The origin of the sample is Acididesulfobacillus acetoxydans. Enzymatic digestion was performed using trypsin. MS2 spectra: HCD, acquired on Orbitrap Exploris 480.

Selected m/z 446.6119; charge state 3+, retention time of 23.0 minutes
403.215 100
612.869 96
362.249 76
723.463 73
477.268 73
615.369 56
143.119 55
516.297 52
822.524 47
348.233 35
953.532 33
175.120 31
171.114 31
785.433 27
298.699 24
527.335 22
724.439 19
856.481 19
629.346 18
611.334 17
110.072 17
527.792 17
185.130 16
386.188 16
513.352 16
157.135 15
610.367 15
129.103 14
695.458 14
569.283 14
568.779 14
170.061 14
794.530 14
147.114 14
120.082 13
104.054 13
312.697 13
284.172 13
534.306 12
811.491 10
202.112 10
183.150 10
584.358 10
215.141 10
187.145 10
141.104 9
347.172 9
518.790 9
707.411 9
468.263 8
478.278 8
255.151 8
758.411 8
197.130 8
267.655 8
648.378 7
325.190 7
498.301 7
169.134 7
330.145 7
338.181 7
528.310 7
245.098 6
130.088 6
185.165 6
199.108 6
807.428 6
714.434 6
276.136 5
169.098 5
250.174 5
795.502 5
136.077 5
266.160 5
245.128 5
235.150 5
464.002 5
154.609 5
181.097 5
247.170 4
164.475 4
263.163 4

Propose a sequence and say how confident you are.
IGTRVPVVLPMR, probability 99%

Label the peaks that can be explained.
104.054  imm. M
143.119  a2+
169.134  VP-CO internal
171.114  b2+
175.120  y1+
197.130  VP internal
202.112  y3++
312.697  b6++
386.188  y3-NH3+
403.215  y3+
516.297  y4+
527.335  b5+
584.358  y10++
612.869  y11++
615.369  y5+
714.434  y6+
794.530  a8+
811.491  y7+
822.524  b8+

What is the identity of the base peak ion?
The identity of the m/z 403.215 peak is y3+: the last 3 residues (PMR), charge 1+.